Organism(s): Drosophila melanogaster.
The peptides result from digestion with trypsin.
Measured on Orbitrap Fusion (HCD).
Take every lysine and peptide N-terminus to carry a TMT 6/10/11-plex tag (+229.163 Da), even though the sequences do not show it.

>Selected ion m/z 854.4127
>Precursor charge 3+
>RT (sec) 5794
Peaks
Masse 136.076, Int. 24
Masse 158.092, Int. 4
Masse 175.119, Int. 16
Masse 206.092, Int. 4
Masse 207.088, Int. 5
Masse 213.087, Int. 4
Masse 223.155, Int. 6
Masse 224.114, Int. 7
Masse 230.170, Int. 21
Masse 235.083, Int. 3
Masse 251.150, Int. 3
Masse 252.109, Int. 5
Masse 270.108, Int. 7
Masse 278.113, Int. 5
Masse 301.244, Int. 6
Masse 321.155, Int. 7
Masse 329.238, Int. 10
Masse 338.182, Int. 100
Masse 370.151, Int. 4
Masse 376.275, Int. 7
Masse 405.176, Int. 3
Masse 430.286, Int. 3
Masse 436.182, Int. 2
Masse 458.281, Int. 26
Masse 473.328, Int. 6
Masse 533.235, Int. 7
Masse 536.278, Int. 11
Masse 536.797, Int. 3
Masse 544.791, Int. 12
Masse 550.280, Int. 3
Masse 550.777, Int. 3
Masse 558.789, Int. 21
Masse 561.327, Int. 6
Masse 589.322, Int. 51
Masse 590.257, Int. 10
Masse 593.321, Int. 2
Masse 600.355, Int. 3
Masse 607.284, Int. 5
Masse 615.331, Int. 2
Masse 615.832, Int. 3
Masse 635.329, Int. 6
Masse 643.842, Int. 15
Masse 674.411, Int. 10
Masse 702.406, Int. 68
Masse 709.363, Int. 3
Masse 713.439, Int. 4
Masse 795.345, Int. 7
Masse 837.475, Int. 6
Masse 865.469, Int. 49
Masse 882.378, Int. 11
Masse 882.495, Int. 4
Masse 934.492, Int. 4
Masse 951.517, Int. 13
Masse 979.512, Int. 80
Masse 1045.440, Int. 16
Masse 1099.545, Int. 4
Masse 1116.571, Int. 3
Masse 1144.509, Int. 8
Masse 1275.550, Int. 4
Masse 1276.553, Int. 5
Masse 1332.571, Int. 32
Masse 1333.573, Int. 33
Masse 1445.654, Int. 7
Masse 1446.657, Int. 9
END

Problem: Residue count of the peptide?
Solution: The peptide is 20 residues long.

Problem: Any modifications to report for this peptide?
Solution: No, nothing to report.

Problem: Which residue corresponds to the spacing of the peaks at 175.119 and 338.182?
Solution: With a residue mass of 163.063, tyrosine (Y) matches the gap of 163.063.

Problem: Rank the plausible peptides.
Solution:
* VEMIYNHIGMVYSGMGPDYR - almost certain, 99%

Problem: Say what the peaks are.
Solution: y2 (338.182), b6 (979.512), b4 (702.406), b3 (589.322), b5 (865.469), y12 isotope (1333.573), y12 (1332.571), b2 (458.281), Y immonium (136.076), b7++ (558.789), tag ion (230.170), y9 (1045.440), y1 (175.119), b9++ (643.842), a6 (951.517), y8 (882.378), a4 (674.411), b1 (329.238), y5-NH3 (590.257), y13 isotope (1446.657), y10 (1144.509), y2-NH3 (321.155), internal-NH-CO (224.114), y13 (1445.654), y7 (795.345), internal-GPD (270.108), y4-NH3 (533.235), a3 (561.327), a1 (301.244), a5 (837.475), internal-HI-CO (223.155), b9-NH3++ (635.329), internal-YN (278.113), y5 (607.284), internal-NH (252.109), y11 isotope (1276.553), y1-NH3 (158.092), y11 (1275.550), internal-PD (213.087), b7-NH3 (1099.545), a2 (430.286), b8++ isotope (615.832), b7 (1116.571), b7-NH3++ isotope (550.777), internal-HI (251.150), b7-NH3++ (550.280), b10++ (709.363), b8++ (615.331), y3-NH3 (436.182)

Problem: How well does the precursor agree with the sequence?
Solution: m/z calculated: 854.4111. Resulting error: +1.8 ppm.